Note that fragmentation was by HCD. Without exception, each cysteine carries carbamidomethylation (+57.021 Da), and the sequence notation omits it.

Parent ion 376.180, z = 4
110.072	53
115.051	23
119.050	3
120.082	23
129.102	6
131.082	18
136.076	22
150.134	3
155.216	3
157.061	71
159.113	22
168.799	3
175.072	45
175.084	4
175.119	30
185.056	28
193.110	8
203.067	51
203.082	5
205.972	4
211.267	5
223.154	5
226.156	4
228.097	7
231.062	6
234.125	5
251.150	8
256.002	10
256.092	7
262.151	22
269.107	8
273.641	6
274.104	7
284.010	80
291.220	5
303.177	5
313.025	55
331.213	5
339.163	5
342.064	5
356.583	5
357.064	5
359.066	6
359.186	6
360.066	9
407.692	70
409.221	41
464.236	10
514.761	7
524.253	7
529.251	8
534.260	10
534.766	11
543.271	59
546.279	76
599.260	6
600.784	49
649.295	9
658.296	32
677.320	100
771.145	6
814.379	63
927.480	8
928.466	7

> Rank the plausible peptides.
VSDDGTLHMHFSR [strong]

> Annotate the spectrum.
immonium H (110.07); immonium F (120.08); a2 (159.11); internal-SD-CO (175.07); y1 (175.12); internal-SD-H2O (185.06); internal-SD (203.07); internal-LH-CO (223.15); internal-DD (231.06); internal-LH (251.15); internal-DGT-H2O (256.09); y2 (262.15); internal-HM (269.11); y4++ (273.64); internal-DGT (274.10); y5++ (339.16); y6++ (407.69); y3 (409.22); y7++ (464.24); y8++ (514.76); y4-NH3 (529.25); y9-H2O++ (534.26); y9-H2O++ isotope (534.77); y9++ (543.27); y4 (546.28); y10++ (600.78); y11-H2O++ (649.30); y11++ (658.30); y5 (677.32); y6 (814.38)

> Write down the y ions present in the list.
y1, y2, y3, y4, y5, y6, y7, y8, y9, y10 and y11.